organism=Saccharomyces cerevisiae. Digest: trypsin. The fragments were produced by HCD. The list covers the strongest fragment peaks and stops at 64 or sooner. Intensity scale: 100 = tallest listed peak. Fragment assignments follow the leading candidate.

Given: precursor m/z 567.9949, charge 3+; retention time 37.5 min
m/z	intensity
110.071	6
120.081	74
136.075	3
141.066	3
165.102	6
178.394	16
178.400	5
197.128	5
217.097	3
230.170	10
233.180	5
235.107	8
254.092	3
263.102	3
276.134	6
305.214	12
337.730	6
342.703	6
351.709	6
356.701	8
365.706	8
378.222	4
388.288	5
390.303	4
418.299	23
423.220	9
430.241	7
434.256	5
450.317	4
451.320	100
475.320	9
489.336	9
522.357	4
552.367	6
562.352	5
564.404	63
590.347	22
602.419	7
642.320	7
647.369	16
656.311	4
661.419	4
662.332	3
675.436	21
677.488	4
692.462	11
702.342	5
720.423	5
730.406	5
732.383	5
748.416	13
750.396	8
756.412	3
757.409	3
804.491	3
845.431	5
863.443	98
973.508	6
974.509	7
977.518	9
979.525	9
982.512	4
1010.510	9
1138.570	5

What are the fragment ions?
m/z 451.32: y(1)
m/z 564.40: y(2)
m/z 692.46: y(3)
m/z 418.30: b(1)
m/z 475.32: b(2)
m/z 590.35: b(3)
m/z 647.37: b(4)
m/z 748.42: b(5)
m/z 863.44: b(6)
m/z 1010.51: b(7)
m/z 1138.57: b(8)
m/z 675.44: y(3)-NH3
m/z 730.41: b(5)-H2O
m/z 845.43: b(6)-H2O
m/z 390.30: a(1)
m/z 562.35: a(3)
m/z 720.42: a(5)
m/z 982.51: a(7)
m/z 235.11: internal-DF-CO
m/z 263.10: internal-DF
m/z 276.13: internal-FQ
m/z 120.08: imm. F
m/z 305.21: whole tag

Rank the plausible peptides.
(tmtpro)-LGDGTDFQLK(tmtpro) (99%)

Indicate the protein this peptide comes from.
Protein MPE1 (MPE1, P35728), residues 40 to 49.